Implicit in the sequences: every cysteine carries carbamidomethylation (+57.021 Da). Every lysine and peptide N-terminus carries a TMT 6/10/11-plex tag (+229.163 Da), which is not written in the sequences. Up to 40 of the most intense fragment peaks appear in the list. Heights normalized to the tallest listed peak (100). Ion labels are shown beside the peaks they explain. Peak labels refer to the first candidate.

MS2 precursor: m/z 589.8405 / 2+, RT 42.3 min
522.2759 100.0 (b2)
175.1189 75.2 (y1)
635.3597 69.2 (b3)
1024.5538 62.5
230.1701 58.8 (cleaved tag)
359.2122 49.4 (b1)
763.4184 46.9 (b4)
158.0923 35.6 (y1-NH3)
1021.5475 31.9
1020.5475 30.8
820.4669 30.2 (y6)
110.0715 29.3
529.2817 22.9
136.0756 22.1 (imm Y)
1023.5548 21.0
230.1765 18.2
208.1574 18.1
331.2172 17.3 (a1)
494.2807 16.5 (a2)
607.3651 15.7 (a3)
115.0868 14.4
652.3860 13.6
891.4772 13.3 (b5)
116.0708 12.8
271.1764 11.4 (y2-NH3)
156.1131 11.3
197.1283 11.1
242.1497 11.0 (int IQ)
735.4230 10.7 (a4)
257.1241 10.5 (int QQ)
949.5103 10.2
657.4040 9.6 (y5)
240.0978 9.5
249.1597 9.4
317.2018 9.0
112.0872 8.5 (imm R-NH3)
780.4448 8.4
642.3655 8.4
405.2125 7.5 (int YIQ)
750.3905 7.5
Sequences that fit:
1. EYIQQLR, fair
2. EYLQQLR, speculative
Leucine and isoleucine cannot be told apart here.
Measured neutral mass: 1177.666 Da

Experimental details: The sample material stems from Homo sapiens. Experimental condition: run type: fraction series; material: cells; fraction: 3. The digest was prepared with trypsin. Instrument = Q Exactive HF; fragmentation = HCD.